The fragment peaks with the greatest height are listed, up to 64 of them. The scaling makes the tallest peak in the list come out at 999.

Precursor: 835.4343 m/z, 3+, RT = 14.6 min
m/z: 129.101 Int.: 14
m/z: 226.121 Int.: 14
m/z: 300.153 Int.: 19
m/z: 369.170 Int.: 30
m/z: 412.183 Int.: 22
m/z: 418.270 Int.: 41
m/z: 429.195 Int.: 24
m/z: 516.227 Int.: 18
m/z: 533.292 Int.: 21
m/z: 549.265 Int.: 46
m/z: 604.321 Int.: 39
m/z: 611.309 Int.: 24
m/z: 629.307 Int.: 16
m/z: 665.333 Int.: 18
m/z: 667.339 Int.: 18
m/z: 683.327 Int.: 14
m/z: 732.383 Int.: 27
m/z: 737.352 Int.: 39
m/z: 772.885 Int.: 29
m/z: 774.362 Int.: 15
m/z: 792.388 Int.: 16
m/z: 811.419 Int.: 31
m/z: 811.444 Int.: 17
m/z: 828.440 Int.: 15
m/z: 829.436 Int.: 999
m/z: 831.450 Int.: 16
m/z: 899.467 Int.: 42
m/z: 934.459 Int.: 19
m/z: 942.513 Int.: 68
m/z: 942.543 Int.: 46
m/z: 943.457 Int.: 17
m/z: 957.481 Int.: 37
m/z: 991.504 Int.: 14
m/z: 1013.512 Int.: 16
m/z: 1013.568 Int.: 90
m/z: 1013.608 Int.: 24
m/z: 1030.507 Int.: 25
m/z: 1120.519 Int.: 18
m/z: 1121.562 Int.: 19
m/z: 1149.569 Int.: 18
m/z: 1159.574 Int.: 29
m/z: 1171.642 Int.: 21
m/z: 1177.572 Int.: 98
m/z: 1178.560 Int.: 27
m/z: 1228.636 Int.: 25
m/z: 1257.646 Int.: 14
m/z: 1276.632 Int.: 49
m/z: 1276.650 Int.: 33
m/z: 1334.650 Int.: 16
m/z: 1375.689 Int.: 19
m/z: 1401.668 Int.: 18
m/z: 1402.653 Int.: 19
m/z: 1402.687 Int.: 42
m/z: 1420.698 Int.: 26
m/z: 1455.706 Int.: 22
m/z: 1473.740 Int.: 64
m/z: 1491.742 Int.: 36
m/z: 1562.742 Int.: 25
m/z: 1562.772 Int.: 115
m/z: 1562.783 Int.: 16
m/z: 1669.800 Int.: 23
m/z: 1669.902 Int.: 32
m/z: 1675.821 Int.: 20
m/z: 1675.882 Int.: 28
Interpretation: ADLESIKADSFVGSAAIPQADGTLK [firm]
PTMs: none
Calculated mass: 2503.2806 Da
Precursor mass error: +0.2 ppm
Backbone bonds with an ion: 18 of 24
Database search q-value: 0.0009
Protein: Rhs family protein (YA0595_22080, A0AAW4E4Y5)
Location: 69-93
Order not shown by the fragments: A1-L3, K7-A8, G22-K25
Peak assignments:
y8	829.436
b16	1562.772
b11	1177.572
y10	1013.568
y9	942.513
b15-H2O	1473.740
b14-H2O	1402.687
y4	418.270
y6	604.321
b15-H2O^2+	737.352
b15	1491.742
b12	1276.650
b8-NH3	811.419
b11-H2O	1159.574
b16-H2O^2+	772.885
b17	1675.882
y7	732.383
b14	1420.698
b10	1030.507
y13	1228.636
b4	429.195
b6-H2O	611.309
internal-PQAD	412.183
y12	1171.642
y5	533.292
b3	300.153
b5	516.227
a11	1149.569
b13^2+	667.339
b9	943.457
b6	629.307
b8	828.440
y1-H2O	129.101

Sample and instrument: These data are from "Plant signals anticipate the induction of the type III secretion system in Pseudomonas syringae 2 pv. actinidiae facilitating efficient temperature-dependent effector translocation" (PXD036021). Organism of origin: Pseudomonas syringae. Secretome of Pseudomonas syringae pv. actinidiae biovar 3 was compared after 24 h in hrp-inducing minimal medium with or without kiwifruit or tomato leaf extract. The study asks how plant signals and temperature affect type III secretion and protein secretion. Peptides were generated by digestion with trypsin. Instrument used: TripleTOF 5600.